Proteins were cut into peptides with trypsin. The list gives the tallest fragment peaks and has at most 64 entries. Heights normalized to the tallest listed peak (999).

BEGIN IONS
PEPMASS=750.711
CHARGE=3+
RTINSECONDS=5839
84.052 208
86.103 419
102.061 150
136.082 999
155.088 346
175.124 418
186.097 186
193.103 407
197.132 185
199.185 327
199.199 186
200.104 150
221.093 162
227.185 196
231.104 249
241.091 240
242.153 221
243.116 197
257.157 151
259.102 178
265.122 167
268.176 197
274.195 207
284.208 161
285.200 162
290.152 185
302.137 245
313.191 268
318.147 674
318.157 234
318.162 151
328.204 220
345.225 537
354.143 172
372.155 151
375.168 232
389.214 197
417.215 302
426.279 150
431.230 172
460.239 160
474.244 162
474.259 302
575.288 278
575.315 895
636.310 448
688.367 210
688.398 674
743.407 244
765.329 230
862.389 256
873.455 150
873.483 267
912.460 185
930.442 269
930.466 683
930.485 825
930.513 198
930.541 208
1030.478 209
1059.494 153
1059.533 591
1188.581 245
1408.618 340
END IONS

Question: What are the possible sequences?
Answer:
- LIGAAPGYVGYEEGGQLTEAVR (99%)

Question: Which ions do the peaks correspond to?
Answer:
175.124 y1
199.185 a2
200.104 int(GAA)
242.153 int(IGA)
257.157 y2-NH3
274.195 y2
302.137 int(TEA)
313.191 int(IGAA)
318.147 int(PGY)
328.204 y3-NH3
345.225 y3
372.155 int(EGGQ)
417.215 int(PGYV)
426.279 b5
474.259 y4
575.315 y5
688.398 y6
743.407 b8
873.483 y8
912.460 y9-H2O
930.513 y9
1059.533 y10
1188.581 y11
1408.618 y13

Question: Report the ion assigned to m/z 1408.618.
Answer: Identity of m/z 1408.618: y13 - the last 13 residues (GYEEGGQLTEAVR), charge 1+.